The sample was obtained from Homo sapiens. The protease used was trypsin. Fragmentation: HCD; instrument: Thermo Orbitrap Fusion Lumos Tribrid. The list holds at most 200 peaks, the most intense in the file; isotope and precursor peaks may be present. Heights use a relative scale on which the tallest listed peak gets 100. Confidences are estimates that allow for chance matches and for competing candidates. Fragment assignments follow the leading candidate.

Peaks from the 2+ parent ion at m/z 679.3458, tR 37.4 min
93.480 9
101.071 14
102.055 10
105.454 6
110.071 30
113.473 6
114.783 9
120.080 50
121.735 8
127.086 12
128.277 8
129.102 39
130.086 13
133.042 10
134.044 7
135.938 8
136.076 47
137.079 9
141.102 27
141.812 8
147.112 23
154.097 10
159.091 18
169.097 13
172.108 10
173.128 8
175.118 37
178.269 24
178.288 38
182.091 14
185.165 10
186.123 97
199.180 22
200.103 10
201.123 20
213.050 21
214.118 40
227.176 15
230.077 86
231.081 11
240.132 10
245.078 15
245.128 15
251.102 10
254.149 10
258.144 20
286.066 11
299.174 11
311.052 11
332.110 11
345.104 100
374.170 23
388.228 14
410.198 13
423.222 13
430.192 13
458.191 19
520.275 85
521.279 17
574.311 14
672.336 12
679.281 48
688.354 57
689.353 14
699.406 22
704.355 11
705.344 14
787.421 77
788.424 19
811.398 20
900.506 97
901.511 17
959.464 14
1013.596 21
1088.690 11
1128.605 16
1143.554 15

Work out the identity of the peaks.
175.12 y1, 388.23 y3, 574.31 y4, 688.35 y5, 787.42 y6, 900.51 y7, 1013.60 y8, 1128.61 y9, 230.08 b2, 345.10 b3, 458.19 b4, 213.05 b2-NH3, 430.19 a4, 159.09 immonium W, 231.08 b2 13C, 689.35 y5 13C, 788.42 y6 13C, 901.51 y7 13C

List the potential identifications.
NDDIIVNWVNR
Probability correct: 0.99
Also possible: none close

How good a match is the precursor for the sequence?
We calculate m/z 679.3466, so the error is -1.2 ppm.

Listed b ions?
b2, b3 and b4.

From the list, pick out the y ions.
y1, y3, y4, y5, y6, y7, y8 and y9.

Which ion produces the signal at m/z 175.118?
Peak m/z 175.118 -> y1: the last residue (R), charge 1+.